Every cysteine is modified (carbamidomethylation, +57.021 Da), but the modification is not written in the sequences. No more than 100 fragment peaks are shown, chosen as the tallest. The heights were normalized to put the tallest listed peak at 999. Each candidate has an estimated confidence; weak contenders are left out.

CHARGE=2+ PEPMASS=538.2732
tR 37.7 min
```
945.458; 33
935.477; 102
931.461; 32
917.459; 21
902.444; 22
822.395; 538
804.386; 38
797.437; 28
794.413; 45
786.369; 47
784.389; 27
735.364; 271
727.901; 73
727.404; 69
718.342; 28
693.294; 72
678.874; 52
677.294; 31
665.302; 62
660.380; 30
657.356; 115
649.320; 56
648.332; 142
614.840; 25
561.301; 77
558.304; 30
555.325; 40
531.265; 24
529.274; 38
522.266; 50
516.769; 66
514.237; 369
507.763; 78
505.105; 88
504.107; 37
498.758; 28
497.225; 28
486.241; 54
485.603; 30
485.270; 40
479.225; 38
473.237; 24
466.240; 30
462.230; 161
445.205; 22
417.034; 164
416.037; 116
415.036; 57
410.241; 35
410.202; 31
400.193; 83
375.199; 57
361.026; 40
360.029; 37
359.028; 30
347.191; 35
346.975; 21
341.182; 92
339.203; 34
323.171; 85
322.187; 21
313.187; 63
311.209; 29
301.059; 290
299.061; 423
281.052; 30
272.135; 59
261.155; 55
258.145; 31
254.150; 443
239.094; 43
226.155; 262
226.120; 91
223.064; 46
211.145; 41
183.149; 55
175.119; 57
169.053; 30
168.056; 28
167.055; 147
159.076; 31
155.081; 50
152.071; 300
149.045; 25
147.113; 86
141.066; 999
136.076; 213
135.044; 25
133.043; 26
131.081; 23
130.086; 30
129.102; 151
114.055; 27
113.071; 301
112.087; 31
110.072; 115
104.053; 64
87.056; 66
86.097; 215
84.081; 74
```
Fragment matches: y1 (147.11), y2 (261.16), y3 (375.20), y4 (462.23), y5 (561.30), y6 (648.33), y7 (735.36), y8 (822.40), y9 (935.48), b1 (141.07), b2 (254.15), b3 (341.18), y1-H2O (129.10), y1-NH3 (130.09), y4-NH3 (445.21), y7-NH3 (718.34), y8-H2O (804.39), b3-H2O (323.17), b4-H2O (410.20), a1 (113.07), a2 (226.16), a3 (313.19), immonium K-NH3 (84.08), immonium L/I (86.10), immonium N (87.06)
Proposed peptides:
- (+43.01)-PLSSSVSNNK 0.99
Mods: carbamylation on the N-terminus; Molecular formula: C43H74N14O18; Backbone bonds with an ion: 9 of 9; Organism: Homo sapiens; Observed mass: 1074.532 Da; Residues whose order the peaks leave open: none

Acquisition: Sample: Homo sapiens. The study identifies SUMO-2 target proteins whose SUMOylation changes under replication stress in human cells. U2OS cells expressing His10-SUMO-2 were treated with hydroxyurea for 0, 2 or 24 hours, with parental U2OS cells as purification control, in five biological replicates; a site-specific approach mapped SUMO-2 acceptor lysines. Sample details: strain: U2OS; extract: His10-SUMO-2 conjugate purification (denaturing). Digestion enzyme: trypsin. Tandem mass spectra were obtained by HCD.